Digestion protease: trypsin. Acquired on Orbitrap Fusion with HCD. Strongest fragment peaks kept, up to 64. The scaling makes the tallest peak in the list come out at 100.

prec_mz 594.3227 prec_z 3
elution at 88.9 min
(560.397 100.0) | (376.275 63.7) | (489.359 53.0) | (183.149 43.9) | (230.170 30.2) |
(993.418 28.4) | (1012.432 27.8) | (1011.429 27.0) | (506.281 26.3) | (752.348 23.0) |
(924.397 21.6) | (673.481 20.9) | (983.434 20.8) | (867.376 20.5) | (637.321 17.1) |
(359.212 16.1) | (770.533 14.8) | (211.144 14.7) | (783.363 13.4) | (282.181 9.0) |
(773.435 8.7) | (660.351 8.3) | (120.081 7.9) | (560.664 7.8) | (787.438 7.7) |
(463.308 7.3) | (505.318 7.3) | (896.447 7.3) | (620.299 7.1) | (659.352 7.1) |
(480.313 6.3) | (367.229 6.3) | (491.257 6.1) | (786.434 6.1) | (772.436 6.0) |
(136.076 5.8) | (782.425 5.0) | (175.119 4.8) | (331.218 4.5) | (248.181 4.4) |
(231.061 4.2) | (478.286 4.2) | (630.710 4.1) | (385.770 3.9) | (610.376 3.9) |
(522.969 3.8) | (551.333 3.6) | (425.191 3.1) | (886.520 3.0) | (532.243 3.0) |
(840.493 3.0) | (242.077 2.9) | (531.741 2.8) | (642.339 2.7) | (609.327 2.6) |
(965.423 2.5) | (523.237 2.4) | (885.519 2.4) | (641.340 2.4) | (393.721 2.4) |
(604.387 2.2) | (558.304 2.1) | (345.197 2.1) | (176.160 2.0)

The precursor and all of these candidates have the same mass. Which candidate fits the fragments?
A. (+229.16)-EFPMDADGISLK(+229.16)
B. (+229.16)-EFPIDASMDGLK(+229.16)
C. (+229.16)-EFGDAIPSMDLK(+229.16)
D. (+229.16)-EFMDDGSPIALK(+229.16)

Best fit: D

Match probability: 99%
Fragment assignments: {"y1": 376.28, "y2": 489.36, "y3": 560.40, "y4": 673.48, "y5": 770.53, "y5(2+)": 385.77, "b1": 359.21, "b2": 506.28, "b3": 637.32, "b4": 752.35, "b5": 867.38, "b6": 924.40, "b7": 1011.43, "b7-H2O": 993.42, "a1": 331.22, "a2": 478.29, "a3": 609.33, "a7": 983.43, "PI-CO internal": 183.15, "PI internal": 211.14, "DD internal": 231.06, "PIA internal": 282.18, "imm(F)": 120.08, "cleaved tag": 230.17, "b7 isotope": 1012.43}